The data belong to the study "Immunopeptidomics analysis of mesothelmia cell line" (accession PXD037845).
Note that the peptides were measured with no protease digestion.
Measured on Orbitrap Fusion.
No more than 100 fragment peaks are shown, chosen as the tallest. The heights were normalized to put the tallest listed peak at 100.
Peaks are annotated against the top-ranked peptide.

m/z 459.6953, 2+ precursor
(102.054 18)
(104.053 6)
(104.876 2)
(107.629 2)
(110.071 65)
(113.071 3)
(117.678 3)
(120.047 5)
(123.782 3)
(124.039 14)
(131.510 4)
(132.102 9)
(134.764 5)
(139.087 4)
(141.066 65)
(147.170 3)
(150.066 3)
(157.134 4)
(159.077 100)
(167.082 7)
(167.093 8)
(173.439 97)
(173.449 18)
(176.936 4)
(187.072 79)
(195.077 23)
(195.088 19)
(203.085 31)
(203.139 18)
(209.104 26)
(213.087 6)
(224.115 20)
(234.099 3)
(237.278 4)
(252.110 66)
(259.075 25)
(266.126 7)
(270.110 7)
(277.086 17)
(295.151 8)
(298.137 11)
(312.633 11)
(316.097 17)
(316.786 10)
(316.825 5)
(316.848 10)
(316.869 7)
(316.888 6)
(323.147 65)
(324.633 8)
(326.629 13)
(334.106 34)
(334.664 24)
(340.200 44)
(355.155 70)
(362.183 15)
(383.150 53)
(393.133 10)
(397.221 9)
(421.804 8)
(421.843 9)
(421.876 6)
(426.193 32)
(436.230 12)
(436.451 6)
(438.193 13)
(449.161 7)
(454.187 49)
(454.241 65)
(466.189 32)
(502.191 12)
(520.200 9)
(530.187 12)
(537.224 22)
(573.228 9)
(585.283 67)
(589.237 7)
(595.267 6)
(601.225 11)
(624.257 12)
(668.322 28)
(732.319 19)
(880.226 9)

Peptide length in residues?
It contains 9 residues.

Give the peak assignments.
y1: 132.102
y2: 203.139
y3: 340.200
y4: 397.221
y5: 454.241
y6: 585.283
y7: 732.319
b2: 187.072
b3: 334.106
y7-CH4SO: 668.322
b3-CH4SO: 270.110
b3-H2O: 316.097
a2: 159.077
int(GGH): 252.110
int(GHA): 266.126
int(GGHA): 323.147
int(MGGH): 383.150
imm(E): 102.054
imm(M): 104.053
imm(H): 110.071

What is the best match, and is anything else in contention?
GEM[Oxidation]MGGHAI
Certainty: near certain
Could also be: none

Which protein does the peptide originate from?
Cathepsin B (CTSB, P07858), residues 272 to 280.

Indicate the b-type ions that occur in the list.
b2 and b3.

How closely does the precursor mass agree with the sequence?
The deviation from the calculated m/z of 459.6940 is +2.7 ppm.